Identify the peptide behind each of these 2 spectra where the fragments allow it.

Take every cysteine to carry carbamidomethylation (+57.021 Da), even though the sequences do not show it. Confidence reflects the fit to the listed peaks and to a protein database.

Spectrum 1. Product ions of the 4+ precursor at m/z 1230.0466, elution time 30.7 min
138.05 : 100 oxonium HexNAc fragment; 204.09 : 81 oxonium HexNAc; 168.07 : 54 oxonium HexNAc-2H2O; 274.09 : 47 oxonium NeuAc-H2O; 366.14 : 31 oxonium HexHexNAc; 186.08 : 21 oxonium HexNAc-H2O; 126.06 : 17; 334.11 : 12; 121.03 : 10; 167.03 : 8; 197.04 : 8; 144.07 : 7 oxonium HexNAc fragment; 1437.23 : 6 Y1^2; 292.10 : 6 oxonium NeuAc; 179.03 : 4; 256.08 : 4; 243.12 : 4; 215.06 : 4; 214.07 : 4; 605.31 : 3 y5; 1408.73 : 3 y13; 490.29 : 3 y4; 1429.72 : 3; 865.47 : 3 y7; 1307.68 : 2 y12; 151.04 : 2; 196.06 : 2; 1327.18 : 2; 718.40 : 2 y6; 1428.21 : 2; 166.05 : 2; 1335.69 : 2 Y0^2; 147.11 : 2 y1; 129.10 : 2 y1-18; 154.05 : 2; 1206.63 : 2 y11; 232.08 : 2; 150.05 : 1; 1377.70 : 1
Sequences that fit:
* VLN(+2245.80)HSDNQLQLTTGNGLFIDETLK as its M+1 isotope [high]
Mods: an N-glycan of composition HexNAc5Hex4NeuAc2 on N3 | Cleavages seen: 8 of 23

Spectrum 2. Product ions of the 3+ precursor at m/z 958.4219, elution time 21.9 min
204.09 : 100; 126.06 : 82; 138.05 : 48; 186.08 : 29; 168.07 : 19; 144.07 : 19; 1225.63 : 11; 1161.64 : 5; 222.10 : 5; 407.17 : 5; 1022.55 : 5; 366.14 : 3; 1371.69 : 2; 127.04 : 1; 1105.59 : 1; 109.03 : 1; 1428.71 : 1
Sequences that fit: unassigned

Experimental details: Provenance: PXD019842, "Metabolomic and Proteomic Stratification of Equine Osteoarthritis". Material from Equus caballus was analysed. Synovial fluid from horses with varying osteoarthritis severity was analysed by label-free proteomics, both native and after ProteoMiner depletion. The study aims to find protein markers that stratify osteoarthritis severity. Proteins were subjected to digestion with trypsin. Acquisition instrument: Q Exactive.